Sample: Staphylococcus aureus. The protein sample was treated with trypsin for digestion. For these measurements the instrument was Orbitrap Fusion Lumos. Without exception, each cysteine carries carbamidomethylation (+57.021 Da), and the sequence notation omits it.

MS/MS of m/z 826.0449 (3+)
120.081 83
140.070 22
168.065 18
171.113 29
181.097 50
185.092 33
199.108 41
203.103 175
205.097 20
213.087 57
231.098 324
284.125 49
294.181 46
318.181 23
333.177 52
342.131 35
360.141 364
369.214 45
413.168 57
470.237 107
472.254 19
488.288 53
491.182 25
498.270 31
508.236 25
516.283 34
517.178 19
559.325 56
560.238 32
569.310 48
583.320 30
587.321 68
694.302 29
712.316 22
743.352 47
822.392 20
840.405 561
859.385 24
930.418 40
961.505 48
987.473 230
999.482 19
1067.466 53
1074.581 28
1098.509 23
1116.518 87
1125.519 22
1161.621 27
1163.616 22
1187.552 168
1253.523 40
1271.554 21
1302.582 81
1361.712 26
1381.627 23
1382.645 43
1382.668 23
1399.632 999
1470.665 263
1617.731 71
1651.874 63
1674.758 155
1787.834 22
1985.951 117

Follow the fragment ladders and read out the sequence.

From precursor m/z 826.0449 and charge 3+, the neutral mass comes to 2475.113 Da.

In the y series, reading runs from the C-terminus and begins at water plus a proton (19.018):
y? 333.177: +314.159 = a gap consistent with K + W
y? 470.237: +137.060 = H
y? 583.320: +113.083 = L/I
y? 743.352: +160.032 = C(+57.02)
y? 840.405: +97.053 = P
y? 987.473: +147.068 = F
y? 1116.518: +129.045 = E
y? 1187.552: +71.034 = A
y? 1302.582: +115.030 = D
y? 1399.632: +97.050 = P
y? 1470.665: +71.033 = A
y? 1617.731: +147.066 = F
y? 1674.758: +57.027 = G
y? 1787.834: +113.076 = L/I
y? 1985.951: +198.117 = a gap consistent with P + T, or V + V
Intact peptide (MH+) less the final y ion: 490.17 = a stretch that the mass alone does not identify

Here is the b series, read from the N-terminus and starting from a proton (1.007):
b2 231.098: +230.091 = a gap consistent with E + T, or M + V
b3 360.141: +129.043 = E
b4 491.182: +131.041 = M
b? 859.385: +368.203 = a stretch that the mass alone does not identify

The steps fix [230.091]EM[198.117]LGFAPDAEFPCLH[314.159], where a mass stands for residues that they leave open. Leu and Ile weigh the same, so both are written L.

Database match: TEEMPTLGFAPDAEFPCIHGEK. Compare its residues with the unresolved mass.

Gap 230.091 -> TE (230.090)
Gap 198.117 -> PT (198.100)
Gap 314.159 -> GEK (314.159)
The peptide's calculated mass is 2475.109 Da.

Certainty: 99%
Fragment annotation: 120.081: immonium F, 171.113: LG internal, 181.097: PT-H2O internal, 199.108: PT internal, 203.103: a2, 205.097: GF internal, 213.087: b2-H2O, 231.098: b2, 284.125: APD internal, 318.181: LGF internal, 333.177: y3, 342.131: b3-H2O, 360.141: b3, 369.214: PTLG internal, 413.168: PDAE internal, 470.237: y4, 491.182: b4, 508.236: PCIH internal, 516.283: PTLGF internal, 560.238: PDAEF internal, 583.320: y5, 587.321: PTLGFA internal, 694.302: PCIHGE internal, 743.352: y6, 822.392: y7-H2O, 840.405: y7, 859.385: b8, 987.473: y8, 1098.509: y9-H2O, 1116.518: y9, 1187.552: y10, 1271.554: b12-H2O, 1302.582: y11, 1381.627: y12-H2O, 1399.632: y12, 1470.665: y13, 1617.731: y14, 1674.758: y15, 1787.834: y16, 1985.951: y18